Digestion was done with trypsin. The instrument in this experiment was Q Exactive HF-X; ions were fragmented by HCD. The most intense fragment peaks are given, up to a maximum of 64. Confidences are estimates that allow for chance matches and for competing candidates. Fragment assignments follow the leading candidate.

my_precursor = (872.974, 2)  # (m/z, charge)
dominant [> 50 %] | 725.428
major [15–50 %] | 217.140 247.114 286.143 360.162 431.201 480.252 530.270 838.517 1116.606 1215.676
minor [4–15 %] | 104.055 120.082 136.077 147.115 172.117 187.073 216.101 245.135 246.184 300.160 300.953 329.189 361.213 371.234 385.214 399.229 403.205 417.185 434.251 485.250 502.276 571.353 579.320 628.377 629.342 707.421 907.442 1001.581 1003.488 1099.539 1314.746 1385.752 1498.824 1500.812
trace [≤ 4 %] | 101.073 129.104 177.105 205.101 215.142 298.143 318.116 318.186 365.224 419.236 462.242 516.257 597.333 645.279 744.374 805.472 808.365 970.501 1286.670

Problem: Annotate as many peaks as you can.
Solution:
y1: 147.115
y2: 246.184
y3: 361.213
y5: 571.353
y6: 628.377
y7: 725.428
y8: 838.517
y9: 1001.581
y10: 1116.606
y11: 1215.676
y12: 1314.746
y14: 1500.812
b2: 245.135
b3: 360.162
b4: 431.201
b5: 530.270
b6: 629.342
b7: 744.374
b8: 907.442
y1-H2O: 129.104
y7-H2O: 707.421
a2: 217.140
a4: 403.205
a5: 502.276
DA internal: 187.073
DAV internal: 286.143
LDA internal: 300.160
LPGP internal: 365.224
DAVV internal: 385.214
LDAV internal: 399.229
PGPLD internal: 480.252
PGPLDV internal: 579.320
imm(M): 104.055
imm(Y): 136.077

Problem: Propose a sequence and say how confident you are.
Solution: MLDAVVDYLPGPLDVK (confidence 99%)